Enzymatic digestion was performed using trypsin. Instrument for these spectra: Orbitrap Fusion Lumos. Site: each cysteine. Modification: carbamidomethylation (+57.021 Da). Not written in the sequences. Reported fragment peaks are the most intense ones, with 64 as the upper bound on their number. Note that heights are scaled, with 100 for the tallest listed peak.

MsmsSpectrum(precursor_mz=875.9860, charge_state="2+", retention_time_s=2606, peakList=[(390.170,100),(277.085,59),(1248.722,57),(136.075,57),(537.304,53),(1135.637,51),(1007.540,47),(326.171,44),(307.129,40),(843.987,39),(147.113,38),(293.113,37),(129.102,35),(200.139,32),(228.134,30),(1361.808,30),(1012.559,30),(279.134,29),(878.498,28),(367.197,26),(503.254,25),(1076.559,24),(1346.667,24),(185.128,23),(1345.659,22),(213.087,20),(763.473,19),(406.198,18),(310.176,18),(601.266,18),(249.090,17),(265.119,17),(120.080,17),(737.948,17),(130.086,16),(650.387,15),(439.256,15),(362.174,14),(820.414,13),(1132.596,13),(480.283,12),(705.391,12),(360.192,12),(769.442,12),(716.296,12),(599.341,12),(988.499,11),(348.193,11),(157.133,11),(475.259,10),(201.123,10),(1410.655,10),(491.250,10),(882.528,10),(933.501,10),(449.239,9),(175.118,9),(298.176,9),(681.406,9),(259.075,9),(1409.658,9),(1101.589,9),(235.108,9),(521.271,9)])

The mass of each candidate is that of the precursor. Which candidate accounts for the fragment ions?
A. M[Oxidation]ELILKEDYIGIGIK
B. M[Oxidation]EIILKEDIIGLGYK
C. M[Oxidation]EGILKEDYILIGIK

The peptide is M[Oxidation]EIILKEDIIGLGYK (B). Matched b and y ion counts: 13 for A, 19 for B and 3 for C.

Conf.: high, 99%
Assigned peaks: 129.102 y1-H2O; 130.086 y1-NH3; 136.075 Imm-Y; 147.113 y1; 213.087 b2-CH4SO; 228.134 internal GLG; 249.090 a2; 259.075 b2-H2O; 277.085 b2; 310.176 y2; 326.171 b3-CH4SO; 362.174 a3; 367.197 y3; 390.170 b3; 439.256 b4-CH4SO; 475.259 a4; 480.283 y4; 503.254 b4; 537.304 y5; 650.387 y6; 681.406 y12²⁺; 737.948 y13²⁺; 763.473 y7; 843.987 p-CH4SO²⁺; 878.498 y8; 988.499 b8; 1007.540 y9; 1101.589 b9; 1135.637 y10; 1248.722 y11; 1361.808 y12